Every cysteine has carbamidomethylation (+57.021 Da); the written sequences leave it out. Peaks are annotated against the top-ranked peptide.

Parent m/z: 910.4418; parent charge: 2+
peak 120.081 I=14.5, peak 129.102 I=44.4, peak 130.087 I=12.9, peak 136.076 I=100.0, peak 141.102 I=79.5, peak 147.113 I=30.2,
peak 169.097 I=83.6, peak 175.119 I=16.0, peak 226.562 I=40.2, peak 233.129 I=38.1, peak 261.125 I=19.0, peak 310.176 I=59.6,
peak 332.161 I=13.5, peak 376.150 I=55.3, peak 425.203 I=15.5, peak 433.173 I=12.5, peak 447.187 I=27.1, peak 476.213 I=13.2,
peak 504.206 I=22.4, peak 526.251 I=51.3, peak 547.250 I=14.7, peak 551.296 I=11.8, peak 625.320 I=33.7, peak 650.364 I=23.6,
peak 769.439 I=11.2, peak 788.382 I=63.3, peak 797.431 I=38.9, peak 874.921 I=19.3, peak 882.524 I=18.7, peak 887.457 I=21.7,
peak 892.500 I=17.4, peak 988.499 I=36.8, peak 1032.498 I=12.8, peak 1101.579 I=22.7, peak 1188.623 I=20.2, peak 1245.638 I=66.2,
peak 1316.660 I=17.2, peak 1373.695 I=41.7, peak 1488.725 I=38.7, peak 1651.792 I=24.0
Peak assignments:
m/z 147.11: y1 +K
m/z 310.18: y2 +Y
m/z 425.20: y3 +D
m/z 526.25: y4 +T
m/z 625.32: y5 +V
m/z 788.38: y6 +Y
m/z 887.46: y7 +V
m/z 988.50: y8 +T
m/z 1101.58: y9 +L
m/z 551.30: y9++
m/z 1188.62: y10 +S
m/z 1245.64: y11 +G
m/z 1373.70: y13 +GA
m/z 1488.73: y14 +D
m/z 1651.79: y15 +Y
m/z 874.92: y16++ +P
m/z 169.10: b2 +AP
m/z 332.16: b3 +Y
m/z 447.19: b4 +D
m/z 504.21: b5 +G
m/z 1032.50: b11
m/z 129.10: y1-H2O
m/z 130.09: y1-NH3
m/z 141.10: a2
m/z 476.21: a5
m/z 233.13: internal-PY-CO
m/z 261.13: internal-PY
m/z 376.15: internal-PYD
m/z 433.17: internal-PYDG
m/z 136.08: imm(Y)
Ranked matches:
1. APYDGAGSLTVYVTDYK - 0.99
PTMs: none
Share of listed intensity explained: 84%
Backbone bonds with an ion: 16 of 16
Protein's organism: Fervidobacterium pennivorans
Precursor neutral mass: 1818.869 Da
Order not shown by the fragments: none

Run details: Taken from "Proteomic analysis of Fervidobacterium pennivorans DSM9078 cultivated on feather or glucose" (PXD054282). The sample analysed here came from Fervidobacterium pennivorans DSM 9078. Recorded for this sample: strain: DSM 9078; genome: CP003260. Proteins were subjected to digestion with trypsin. The mass spectrometer was Orbitrap Exploris 480.